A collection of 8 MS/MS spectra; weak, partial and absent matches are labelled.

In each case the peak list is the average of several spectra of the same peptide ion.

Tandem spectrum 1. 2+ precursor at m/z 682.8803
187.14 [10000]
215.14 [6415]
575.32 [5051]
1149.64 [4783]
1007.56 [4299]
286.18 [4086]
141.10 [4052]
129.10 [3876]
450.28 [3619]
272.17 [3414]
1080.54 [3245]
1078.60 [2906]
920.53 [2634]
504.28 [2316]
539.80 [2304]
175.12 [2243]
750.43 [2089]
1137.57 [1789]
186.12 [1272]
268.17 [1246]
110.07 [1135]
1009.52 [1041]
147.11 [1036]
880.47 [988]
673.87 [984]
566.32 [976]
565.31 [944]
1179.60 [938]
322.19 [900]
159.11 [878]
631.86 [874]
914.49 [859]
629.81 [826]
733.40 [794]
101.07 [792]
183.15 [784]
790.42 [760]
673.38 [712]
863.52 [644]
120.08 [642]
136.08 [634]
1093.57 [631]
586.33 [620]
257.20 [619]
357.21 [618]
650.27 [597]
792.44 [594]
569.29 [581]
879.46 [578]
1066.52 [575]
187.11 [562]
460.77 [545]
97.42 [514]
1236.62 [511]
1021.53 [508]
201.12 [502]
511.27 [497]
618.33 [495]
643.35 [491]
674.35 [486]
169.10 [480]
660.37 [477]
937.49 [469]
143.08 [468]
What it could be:
  TLAASGIK(cm)DFRK, probability 0.99
Elemental formula: C60H101N17O19 | Calculated monoisotopic mass: 1363.7460 Da | Matched intensity: 34%
Fragment matches:
187.14 [10000] "a2"
215.14 [6415] "b2"
575.32 [5051] "unknown"
1149.64 [4783] "unknown"
1007.56 [4299] "unknown"
286.18 [4086] "b3"
141.10 [4052] "unknown"
129.10 [3876] "y1-H2O"
450.28 [3619] "y3"
272.17 [3414] "unknown"
1080.54 [3245] "unknown"
1078.60 [2906] "unknown"
920.53 [2634] "unknown"
504.28 [2316] "unknown"
539.80 [2304] "unknown"
175.12 [2243] "unknown"
750.43 [2089] "unknown"
1137.57 [1789] "unknown"
186.12 [1272] "unknown"
268.17 [1246] "b3-H2O"
110.07 [1135] "unknown"
1009.52 [1041] "unknown"
147.11 [1036] "y1"
880.47 [988] "unknown"
673.87 [984] "precursor-H2O 2+"
566.32 [976] "unknown"
565.31 [944] "y4"
1179.60 [938] "unknown"
322.19 [900] "unknown"
159.11 [878] "unknown"
631.86 [874] "unknown"
914.49 [859] "unknown"
629.81 [826] "unknown"
733.40 [794] "y5-H2O"
101.07 [792] "unknown"
183.15 [784] "unknown"
790.42 [760] "unknown"
673.38 [712] "unknown"
863.52 [644] "unknown"
120.08 [642] "imm F"
136.08 [634] "unknown"
1093.57 [631] "unknown"
586.33 [620] "unknown"
257.20 [619] "unknown"
357.21 [618] "b4"
650.27 [597] "unknown"
792.44 [594] "unknown"
569.29 [581] "unknown"
879.46 [578] "unknown"
1066.52 [575] "unknown"
187.11 [562] "unknown"
460.77 [545] "unknown"
97.42 [514] "unknown"
1236.62 [511] "unknown"
1021.53 [508] "unknown"
201.12 [502] "unknown"
511.27 [497] "unknown"
618.33 [495] "unknown"
643.35 [491] "unknown"
674.35 [486] "unknown"
169.10 [480] "unknown"
660.37 [477] "unknown"
937.49 [469] "unknown"
143.08 [468] "unknown"

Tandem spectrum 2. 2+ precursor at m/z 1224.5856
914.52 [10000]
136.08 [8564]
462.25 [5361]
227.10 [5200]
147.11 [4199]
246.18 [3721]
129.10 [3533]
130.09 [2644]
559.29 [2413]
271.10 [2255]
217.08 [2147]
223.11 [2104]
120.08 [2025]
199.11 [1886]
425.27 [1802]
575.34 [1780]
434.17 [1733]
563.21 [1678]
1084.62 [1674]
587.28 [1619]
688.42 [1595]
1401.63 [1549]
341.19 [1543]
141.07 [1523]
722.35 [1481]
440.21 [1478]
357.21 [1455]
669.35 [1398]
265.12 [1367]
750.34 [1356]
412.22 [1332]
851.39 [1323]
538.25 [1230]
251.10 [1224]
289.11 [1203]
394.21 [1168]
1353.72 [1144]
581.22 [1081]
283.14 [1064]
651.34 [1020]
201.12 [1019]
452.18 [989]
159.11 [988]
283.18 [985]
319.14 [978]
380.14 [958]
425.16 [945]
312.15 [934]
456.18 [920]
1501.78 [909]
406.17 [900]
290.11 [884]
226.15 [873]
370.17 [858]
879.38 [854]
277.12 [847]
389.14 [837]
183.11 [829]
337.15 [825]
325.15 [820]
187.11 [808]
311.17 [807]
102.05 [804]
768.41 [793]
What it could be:
  VSGGSYEYFEGM(cam)GLPELISEVK, probability 0.75
  VSGGSYE(cam)YFEGMGLPELISEVK, probability 0.05
  VSGGSYEYFE(cam)GMGLPELISEVK, probability 0.05
The doubt is over which residue is modified.
Fragment matches, assuming the first:
914.52 [10000] "y8"
136.08 [8564] "imm Y"
462.25 [5361] "y4"
227.10 [5200] "int. PE"
147.11 [4199] "y1"
246.18 [3721] "y2"
129.10 [3533] "y1-H2O"
130.09 [2644] "y1-NH3"
559.29 [2413] "unknown"
271.10 [2255] "unknown"
217.08 [2147] "int. SE"
223.11 [2104] "int. SY-CO"
120.08 [2025] "imm F"
199.11 [1886] "int. PE-CO"
425.27 [1802] "unknown"
575.34 [1780] "y5"
434.17 [1733] "unknown"
563.21 [1678] "unknown"
1084.62 [1674] "y10"
587.28 [1619] "unknown"
688.42 [1595] "y6"
1401.63 [1549] "unknown"
341.19 [1543] "unknown"
141.07 [1523] "unknown"
722.35 [1481] "unknown"
440.21 [1478] "unknown"
357.21 [1455] "y3-H2O"
669.35 [1398] "int. PELISE"
265.12 [1367] "unknown"
750.34 [1356] "unknown"
412.22 [1332] "unknown"
851.39 [1323] "unknown"
538.25 [1230] "unknown"
251.10 [1224] "int. SY"
289.11 [1203] "int. SGGS"
394.21 [1168] "unknown"
1353.72 [1144] "unknown"
581.22 [1081] "unknown"
283.14 [1064] "b4-H2O"
651.34 [1020] "unknown"
201.12 [1019] "int. IS"
452.18 [989] "unknown"
159.11 [988] "a2"
283.18 [985] "unknown"
319.14 [978] "unknown"
380.14 [958] "int. SYE"
425.16 [945] "unknown"
312.15 [934] "unknown"
456.18 [920] "int. YEY"
1501.78 [909] "unknown"
406.17 [900] "unknown"
290.11 [884] "unknown"
226.15 [873] "unknown"
370.17 [858] "b5-H2O"
879.38 [854] "unknown"
277.12 [847] "int. FE"
389.14 [837] "unknown"
183.11 [829] "int. IS-H2O"
337.15 [825] "unknown"
325.15 [820] "unknown"
187.11 [808] "b2"
311.17 [807] "unknown"
102.05 [804] "imm E"
768.41 [793] "unknown"

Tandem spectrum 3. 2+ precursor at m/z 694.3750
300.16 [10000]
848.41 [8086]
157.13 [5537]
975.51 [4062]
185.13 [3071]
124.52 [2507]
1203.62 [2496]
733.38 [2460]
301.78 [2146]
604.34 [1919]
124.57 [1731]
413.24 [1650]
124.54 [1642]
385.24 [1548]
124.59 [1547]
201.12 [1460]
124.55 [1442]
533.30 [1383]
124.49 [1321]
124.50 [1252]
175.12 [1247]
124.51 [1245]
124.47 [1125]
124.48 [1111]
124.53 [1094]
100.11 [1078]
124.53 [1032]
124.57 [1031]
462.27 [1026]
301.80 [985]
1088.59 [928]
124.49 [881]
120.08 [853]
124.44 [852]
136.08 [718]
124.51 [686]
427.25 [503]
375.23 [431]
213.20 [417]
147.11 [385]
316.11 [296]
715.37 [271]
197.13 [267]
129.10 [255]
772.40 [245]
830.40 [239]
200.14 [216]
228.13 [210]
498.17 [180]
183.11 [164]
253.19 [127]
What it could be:
  AIDLI(me)DEAASSIR, probability 0.99
Elemental formula: C59H102N16O22 | Calculated monoisotopic mass: 1386.7355 Da | Matched intensity: 62%
Fragment matches:
300.16 [10000] "b3"
848.41 [8086] "y8"
157.13 [5537] "a2"
975.51 [4062] "y9"
185.13 [3071] "b2"
124.52 [2507] "unknown"
1203.62 [2496] "y11"
733.38 [2460] "y7"
301.78 [2146] "unknown"
604.34 [1919] "y6"
124.57 [1731] "unknown"
413.24 [1650] "b4"
124.54 [1642] "unknown"
385.24 [1548] "a4"
124.59 [1547] "unknown"
201.12 [1460] "int. SI"
124.55 [1442] "unknown"
533.30 [1383] "y5"
124.49 [1321] "unknown"
124.50 [1252] "unknown"
175.12 [1247] "y1"
124.51 [1245] "unknown"
124.47 [1125] "unknown"
124.48 [1111] "unknown"
124.53 [1094] "unknown"
100.11 [1078] "unknown"
124.53 [1032] "unknown"
124.57 [1031] "unknown"
462.27 [1026] "y4"
301.80 [985] "unknown"
1088.59 [928] "y10"
124.49 [881] "unknown"
120.08 [853] "unknown"
124.44 [852] "unknown"
136.08 [718] "unknown"
124.51 [686] "unknown"
427.25 [503] "unknown"
375.23 [431] "y3"
213.20 [417] "unknown"
147.11 [385] "unknown"
316.11 [296] "int. DEA"
715.37 [271] "y7-H2O"
197.13 [267] "unknown"
129.10 [255] "unknown"
772.40 [245] "unknown"
830.40 [239] "y8-H2O"
200.14 [216] "unknown"
228.13 [210] "unknown"
498.17 [180] "unknown"
183.11 [164] "int. SI-H2O"
253.19 [127] "unknown"

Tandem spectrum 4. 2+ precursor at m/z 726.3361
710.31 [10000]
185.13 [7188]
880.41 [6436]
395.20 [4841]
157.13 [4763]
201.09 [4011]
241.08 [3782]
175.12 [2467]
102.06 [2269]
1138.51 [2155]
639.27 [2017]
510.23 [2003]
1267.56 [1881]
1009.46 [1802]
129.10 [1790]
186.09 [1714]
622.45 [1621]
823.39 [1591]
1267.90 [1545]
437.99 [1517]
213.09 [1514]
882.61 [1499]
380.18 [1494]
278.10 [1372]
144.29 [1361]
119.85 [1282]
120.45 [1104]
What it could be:
  IAEQ(deam)EGIAEDGYR, probability 0.99
Elemental formula: C61H94N16O25 | Calculated monoisotopic mass: 1450.6576 Da | Matched intensity: 69%
Fragment matches:
710.31 [10000] "y6"
185.13 [7188] "b2"
880.41 [6436] "y8"
395.20 [4841] "y3"
157.13 [4763] "a2"
201.09 [4011] "int. AE"
241.08 [3782] "unknown"
175.12 [2467] "y1"
102.06 [2269] "imm E"
1138.51 [2155] "y10"
639.27 [2017] "y5"
510.23 [2003] "y4"
1267.56 [1881] "unknown"
1009.46 [1802] "y9"
129.10 [1790] "unknown"
186.09 [1714] "unknown"
622.45 [1621] "unknown"
823.39 [1591] "y7"
1267.90 [1545] "unknown"
437.99 [1517] "unknown"
213.09 [1514] "unknown"
882.61 [1499] "unknown"
380.18 [1494] "unknown"
278.10 [1372] "unknown"
144.29 [1361] "unknown"
119.85 [1282] "unknown"
120.45 [1104] "unknown"

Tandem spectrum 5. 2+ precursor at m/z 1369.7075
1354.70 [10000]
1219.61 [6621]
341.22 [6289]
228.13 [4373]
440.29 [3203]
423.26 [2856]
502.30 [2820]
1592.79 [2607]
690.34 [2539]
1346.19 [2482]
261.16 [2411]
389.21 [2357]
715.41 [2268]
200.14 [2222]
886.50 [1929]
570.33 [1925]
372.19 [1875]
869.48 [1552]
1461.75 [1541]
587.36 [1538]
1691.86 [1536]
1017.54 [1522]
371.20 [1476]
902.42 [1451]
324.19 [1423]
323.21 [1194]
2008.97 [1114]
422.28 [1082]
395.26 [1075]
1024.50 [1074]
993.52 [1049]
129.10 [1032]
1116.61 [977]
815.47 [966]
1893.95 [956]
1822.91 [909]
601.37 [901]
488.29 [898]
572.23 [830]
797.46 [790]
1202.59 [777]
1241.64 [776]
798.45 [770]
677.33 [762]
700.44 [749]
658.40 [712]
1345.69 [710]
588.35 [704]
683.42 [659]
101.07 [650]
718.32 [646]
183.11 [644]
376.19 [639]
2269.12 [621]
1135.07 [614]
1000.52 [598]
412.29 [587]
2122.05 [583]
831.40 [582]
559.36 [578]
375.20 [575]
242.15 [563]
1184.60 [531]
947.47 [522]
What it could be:
  QILVFLDAM(ox)VMNKPEFMGGVIQNK, probability 0.80
  QIVLFLDAM(ox)VMNKPEFMGGVIQNK, probability 0.20
These differ by one swap of neighbours.
Fragment matches, assuming the first:
1354.70 [10000] "unknown"
1219.61 [6621] "y11"
341.22 [6289] "int. VIQ"
228.13 [4373] "unknown"
440.29 [3203] "unknown"
423.26 [2856] "unknown"
502.30 [2820] "y4"
1592.79 [2607] "y14"
690.34 [2539] "unknown"
1346.19 [2482] "unknown"
261.16 [2411] "y2"
389.21 [2357] "y3"
715.41 [2268] "y7"
200.14 [2222] "unknown"
886.50 [1929] "unknown"
570.33 [1925] "unknown"
372.19 [1875] "y3-NH3"
869.48 [1552] "unknown"
1461.75 [1541] "y13"
587.36 [1538] "unknown"
1691.86 [1536] "y15"
1017.54 [1522] "unknown"
371.20 [1476] "y3-H2O"
902.42 [1451] "unknown"
324.19 [1423] "unknown"
323.21 [1194] "unknown"
2008.97 [1114] "unknown"
422.28 [1082] "unknown"
395.26 [1075] "unknown"
1024.50 [1074] "unknown"
993.52 [1049] "y9"
129.10 [1032] "y1-H2O"
1116.61 [977] "unknown"
815.47 [966] "unknown"
1893.95 [956] "unknown"
1822.91 [909] "unknown"
601.37 [901] "b5"
488.29 [898] "unknown"
572.23 [830] "unknown"
797.46 [790] "unknown"
1202.59 [777] "y11-NH3"
1241.64 [776] "unknown"
798.45 [770] "unknown"
677.33 [762] "unknown"
700.44 [749] "unknown"
658.40 [712] "unknown"
1345.69 [710] "unknown"
588.35 [704] "unknown"
683.42 [659] "unknown"
101.07 [650] "a1"
718.32 [646] "unknown"
183.11 [644] "unknown"
376.19 [639] "int. FLD"
2269.12 [621] "unknown"
1135.07 [614] "unknown"
1000.52 [598] "unknown"
412.29 [587] "unknown"
2122.05 [583] "unknown"
831.40 [582] "unknown"
559.36 [578] "unknown"
375.20 [575] "unknown"
242.15 [563] "b2"
1184.60 [531] "unknown"
947.47 [522] "unknown"

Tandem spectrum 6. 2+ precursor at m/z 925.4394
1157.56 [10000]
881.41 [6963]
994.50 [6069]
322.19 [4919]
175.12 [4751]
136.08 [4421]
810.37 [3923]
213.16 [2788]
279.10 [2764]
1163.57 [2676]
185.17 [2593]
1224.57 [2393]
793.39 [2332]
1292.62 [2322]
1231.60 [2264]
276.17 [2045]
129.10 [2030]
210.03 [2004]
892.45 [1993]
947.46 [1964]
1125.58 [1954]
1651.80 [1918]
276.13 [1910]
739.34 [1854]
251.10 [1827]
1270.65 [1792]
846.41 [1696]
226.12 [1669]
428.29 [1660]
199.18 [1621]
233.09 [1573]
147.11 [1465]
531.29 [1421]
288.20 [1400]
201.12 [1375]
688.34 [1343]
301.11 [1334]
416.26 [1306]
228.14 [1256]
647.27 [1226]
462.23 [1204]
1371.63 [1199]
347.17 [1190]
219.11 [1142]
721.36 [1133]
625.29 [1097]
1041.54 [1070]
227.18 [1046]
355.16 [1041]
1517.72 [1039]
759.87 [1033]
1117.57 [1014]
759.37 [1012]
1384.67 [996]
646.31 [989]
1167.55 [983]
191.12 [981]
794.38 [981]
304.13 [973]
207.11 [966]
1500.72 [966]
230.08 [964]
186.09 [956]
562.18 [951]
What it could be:
  FANPQEGS(fo)VVFDDQIR, probability 0.99
Elemental formula: C81H120N22O28 | Calculated monoisotopic mass: 1848.8642 Da | Matched intensity: 19%
Fragment matches:
1157.56 [10000] "unknown"
881.41 [6963] "unknown"
994.50 [6069] "unknown"
322.19 [4919] "unknown"
175.12 [4751] "y1"
136.08 [4421] "unknown"
810.37 [3923] "unknown"
213.16 [2788] "unknown"
279.10 [2764] "unknown"
1163.57 [2676] "y10"
185.17 [2593] "unknown"
1224.57 [2393] "unknown"
793.39 [2332] "y6"
1292.62 [2322] "y11"
1231.60 [2264] "unknown"
276.17 [2045] "unknown"
129.10 [2030] "unknown"
210.03 [2004] "unknown"
892.45 [1993] "y7"
947.46 [1964] "unknown"
1125.58 [1954] "unknown"
1651.80 [1918] "unknown"
276.13 [1910] "unknown"
739.34 [1854] "unknown"
251.10 [1827] "unknown"
1270.65 [1792] "unknown"
846.41 [1696] "unknown"
226.12 [1669] "unknown"
428.29 [1660] "unknown"
199.18 [1621] "unknown"
233.09 [1573] "unknown"
147.11 [1465] "unknown"
531.29 [1421] "y4"
288.20 [1400] "y2"
201.12 [1375] "unknown"
688.34 [1343] "unknown"
301.11 [1334] "unknown"
416.26 [1306] "y3"
228.14 [1256] "unknown"
647.27 [1226] "unknown"
462.23 [1204] "unknown"
1371.63 [1199] "unknown"
347.17 [1190] "unknown"
219.11 [1142] "b2"
721.36 [1133] "unknown"
625.29 [1097] "unknown"
1041.54 [1070] "unknown"
227.18 [1046] "unknown"
355.16 [1041] "unknown"
1517.72 [1039] "y13"
759.87 [1033] "y13 2+ isotope"
1117.57 [1014] "unknown"
759.37 [1012] "y13 2+"
1384.67 [996] "unknown"
646.31 [989] "unknown"
1167.55 [983] "unknown"
191.12 [981] "a2"
794.38 [981] "unknown"
304.13 [973] "unknown"
207.11 [966] "unknown"
1500.72 [966] "y13-NH3"
230.08 [964] "unknown"
186.09 [956] "unknown"
562.18 [951] "unknown"

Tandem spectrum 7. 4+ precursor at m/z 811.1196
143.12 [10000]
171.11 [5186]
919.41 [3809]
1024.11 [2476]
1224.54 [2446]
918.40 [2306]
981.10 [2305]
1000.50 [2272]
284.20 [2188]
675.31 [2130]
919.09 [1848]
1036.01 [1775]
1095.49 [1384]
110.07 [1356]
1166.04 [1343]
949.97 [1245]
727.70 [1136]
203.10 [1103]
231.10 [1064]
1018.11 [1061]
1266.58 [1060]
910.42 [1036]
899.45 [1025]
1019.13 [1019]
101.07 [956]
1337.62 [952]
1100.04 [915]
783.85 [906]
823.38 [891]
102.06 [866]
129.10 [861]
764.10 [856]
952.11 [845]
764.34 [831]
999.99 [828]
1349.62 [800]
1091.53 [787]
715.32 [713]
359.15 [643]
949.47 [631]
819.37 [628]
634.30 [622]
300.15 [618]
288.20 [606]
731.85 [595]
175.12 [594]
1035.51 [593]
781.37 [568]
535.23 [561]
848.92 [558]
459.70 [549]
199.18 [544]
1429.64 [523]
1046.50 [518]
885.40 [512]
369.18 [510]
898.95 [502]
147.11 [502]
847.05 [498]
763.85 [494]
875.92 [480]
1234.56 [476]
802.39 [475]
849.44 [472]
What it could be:
  GIESVTDAHGYQ(deam)TMLAHYGYKPEMEQER, probability 0.90
Elemental formula: C140H209N37O48S2 | Calculated monoisotopic mass: 3240.4492 Da | Matched intensity: 40%
Fragment matches:
143.12 [10000] "a2"
171.11 [5186] "b2"
919.41 [3809] "y23 3+"
1024.11 [2476] "unknown"
1224.54 [2446] "unknown"
918.40 [2306] "y7"
981.10 [2305] "unknown"
1000.50 [2272] "unknown"
284.20 [2188] "unknown"
675.31 [2130] "unknown"
919.09 [1848] "unknown"
1036.01 [1775] "unknown"
1095.49 [1384] "unknown"
110.07 [1356] "imm H"
1166.04 [1343] "unknown"
949.97 [1245] "unknown"
727.70 [1136] "unknown"
203.10 [1103] "unknown"
231.10 [1064] "unknown"
1018.11 [1061] "unknown"
1266.58 [1060] "y10"
910.42 [1036] "unknown"
899.45 [1025] "unknown"
1019.13 [1019] "unknown"
101.07 [956] "imm Q"
1337.62 [952] "unknown"
1100.04 [915] "unknown"
783.85 [906] "y12 2+"
823.38 [891] "unknown"
102.06 [866] "imm E"
129.10 [861] "unknown"
764.10 [856] "unknown"
952.11 [845] "unknown"
764.34 [831] "unknown"
999.99 [828] "unknown"
1349.62 [800] "unknown"
1091.53 [787] "unknown"
715.32 [713] "y11 2+"
359.15 [643] "unknown"
949.47 [631] "unknown"
819.37 [628] "y13 2+"
634.30 [622] "unknown"
300.15 [618] "b3"
288.20 [606] "unknown"
731.85 [595] "unknown"
175.12 [594] "y1"
1035.51 [593] "unknown"
781.37 [568] "unknown"
535.23 [561] "unknown"
848.92 [558] "unknown"
459.70 [549] "y7 2+"
199.18 [544] "unknown"
1429.64 [523] "y11"
1046.50 [518] "y8"
885.40 [512] "unknown"
369.18 [510] "b4-H2O"
898.95 [502] "unknown"
147.11 [502] "unknown"
847.05 [498] "unknown"
763.85 [494] "unknown"
875.92 [480] "y14 2+"
1234.56 [476] "unknown"
802.39 [475] "unknown"
849.44 [472] "unknown"

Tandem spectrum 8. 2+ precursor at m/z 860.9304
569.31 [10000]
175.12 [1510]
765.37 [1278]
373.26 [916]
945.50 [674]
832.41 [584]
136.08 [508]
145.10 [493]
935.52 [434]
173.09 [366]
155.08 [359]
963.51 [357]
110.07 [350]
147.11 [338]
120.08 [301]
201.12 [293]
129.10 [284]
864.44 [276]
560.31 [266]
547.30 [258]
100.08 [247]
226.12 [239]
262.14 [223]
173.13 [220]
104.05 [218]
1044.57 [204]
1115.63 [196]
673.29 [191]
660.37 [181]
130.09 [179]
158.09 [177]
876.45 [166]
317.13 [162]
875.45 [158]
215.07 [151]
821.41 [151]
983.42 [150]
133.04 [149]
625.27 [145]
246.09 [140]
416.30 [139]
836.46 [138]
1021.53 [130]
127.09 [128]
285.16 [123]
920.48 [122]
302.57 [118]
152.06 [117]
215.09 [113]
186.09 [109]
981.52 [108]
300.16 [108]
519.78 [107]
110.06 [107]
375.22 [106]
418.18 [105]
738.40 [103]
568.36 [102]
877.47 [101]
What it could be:
  ATATM(ox)NAVLGDEDRLK, probability 0.99
Elemental formula: C70H121N21O27S | Calculated monoisotopic mass: 1719.8461 Da | Matched intensity: 17%
Fragment matches:
569.31 [10000] "unknown"
175.12 [1510] "unknown"
765.37 [1278] "unknown"
373.26 [916] "unknown"
945.50 [674] "y8"
832.41 [584] "y7"
136.08 [508] "unknown"
145.10 [493] "a2"
935.52 [434] "unknown"
173.09 [366] "b2"
155.08 [359] "b2-H2O"
963.51 [357] "unknown"
110.07 [350] "unknown"
147.11 [338] "y1"
120.08 [301] "unknown"
201.12 [293] "unknown"
129.10 [284] "y1-H2O"
864.44 [276] "unknown"
560.31 [266] "unknown"
547.30 [258] "unknown"
100.08 [247] "unknown"
226.12 [239] "b3-H2O"
262.14 [223] "unknown"
173.13 [220] "unknown"
104.05 [218] "imm M"
1044.57 [204] "y9"
1115.63 [196] "unknown"
673.29 [191] "unknown"
660.37 [181] "y5"
130.09 [179] "y1-NH3"
158.09 [177] "unknown"
876.45 [166] "unknown"
317.13 [162] "unknown"
875.45 [158] "unknown"
215.07 [151] "unknown"
821.41 [151] "unknown"
983.42 [150] "unknown"
133.04 [149] "unknown"
625.27 [145] "unknown"
246.09 [140] "unknown"
416.30 [139] "y3"
836.46 [138] "unknown"
1021.53 [130] "unknown"
127.09 [128] "unknown"
285.16 [123] "unknown"
920.48 [122] "unknown"
302.57 [118] "unknown"
152.06 [117] "unknown"
215.09 [113] "unknown"
186.09 [109] "unknown"
981.52 [108] "unknown"
300.16 [108] "unknown"
519.78 [107] "unknown"
110.06 [107] "unknown"
375.22 [106] "unknown"
418.18 [105] "unknown"
738.40 [103] "unknown"
568.36 [102] "unknown"
877.47 [101] "unknown"

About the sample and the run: Sample species: Escherichia coli. MS2 fragmentation method: HCD.